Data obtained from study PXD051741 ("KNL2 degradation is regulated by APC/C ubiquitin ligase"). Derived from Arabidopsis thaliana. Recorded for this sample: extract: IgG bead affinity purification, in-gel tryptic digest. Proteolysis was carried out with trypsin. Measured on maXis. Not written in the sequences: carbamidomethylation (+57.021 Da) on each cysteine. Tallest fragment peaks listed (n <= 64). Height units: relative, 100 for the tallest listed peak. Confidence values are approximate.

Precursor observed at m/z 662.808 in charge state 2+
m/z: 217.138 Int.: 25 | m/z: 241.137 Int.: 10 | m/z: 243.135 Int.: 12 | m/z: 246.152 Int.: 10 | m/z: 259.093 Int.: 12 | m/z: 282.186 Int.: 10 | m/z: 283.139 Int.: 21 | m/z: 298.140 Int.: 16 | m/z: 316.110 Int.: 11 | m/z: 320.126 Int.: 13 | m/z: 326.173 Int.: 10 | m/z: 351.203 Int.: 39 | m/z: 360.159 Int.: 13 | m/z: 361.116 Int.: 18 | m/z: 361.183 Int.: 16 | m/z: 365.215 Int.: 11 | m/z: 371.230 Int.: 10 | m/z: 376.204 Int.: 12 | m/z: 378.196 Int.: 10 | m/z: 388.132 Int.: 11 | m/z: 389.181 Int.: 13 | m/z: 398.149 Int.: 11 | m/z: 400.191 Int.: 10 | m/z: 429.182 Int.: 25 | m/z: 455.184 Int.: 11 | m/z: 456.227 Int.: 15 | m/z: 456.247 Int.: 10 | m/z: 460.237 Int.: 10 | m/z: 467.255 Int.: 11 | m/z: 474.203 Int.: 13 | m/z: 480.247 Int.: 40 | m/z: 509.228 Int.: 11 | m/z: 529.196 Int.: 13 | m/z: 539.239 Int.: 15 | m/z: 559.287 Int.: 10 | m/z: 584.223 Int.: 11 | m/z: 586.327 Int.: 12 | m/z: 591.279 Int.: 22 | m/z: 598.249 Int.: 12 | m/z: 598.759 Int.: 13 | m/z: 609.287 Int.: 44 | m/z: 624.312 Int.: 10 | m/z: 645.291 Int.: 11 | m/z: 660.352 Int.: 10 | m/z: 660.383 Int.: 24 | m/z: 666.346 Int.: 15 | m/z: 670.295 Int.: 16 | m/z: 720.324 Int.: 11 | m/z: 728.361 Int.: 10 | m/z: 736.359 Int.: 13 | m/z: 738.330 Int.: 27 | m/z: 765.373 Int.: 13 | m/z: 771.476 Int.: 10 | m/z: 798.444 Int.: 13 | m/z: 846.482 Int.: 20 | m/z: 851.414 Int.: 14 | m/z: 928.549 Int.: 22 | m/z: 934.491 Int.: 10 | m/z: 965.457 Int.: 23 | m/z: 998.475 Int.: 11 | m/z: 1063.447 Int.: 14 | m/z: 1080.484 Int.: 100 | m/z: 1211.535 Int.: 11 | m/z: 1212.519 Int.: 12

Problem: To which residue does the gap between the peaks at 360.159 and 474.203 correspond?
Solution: Measured gap 114.044 versus residue mass 114.043: a match to asparagine (N).

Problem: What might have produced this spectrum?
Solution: LMDNLEEEFGK
Confidence: 0.99

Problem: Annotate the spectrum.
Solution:
a(2)	217.14
y(3)	351.20
b(3)	360.16
int. MDN	361.12
int. EEE	388.13
b(4)	474.20
y(4)	480.25
y(5)-18	591.28
y(5)	609.29
y(6)-18	720.32
y(6)	738.33
y(7)	851.41
y(8)	965.46
y(9)	1080.48
y(10)	1211.54

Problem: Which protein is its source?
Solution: EH domain-containing protein 2 (EHD2, B3LF48), residues 474 to 484; the same sequence is also encoded elsewhere (other genes: 2).

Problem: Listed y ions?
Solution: y3, y4, y5, y6, y7, y8, y9 and y10.

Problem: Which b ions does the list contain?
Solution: b3 and b4.

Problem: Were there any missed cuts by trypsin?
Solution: None.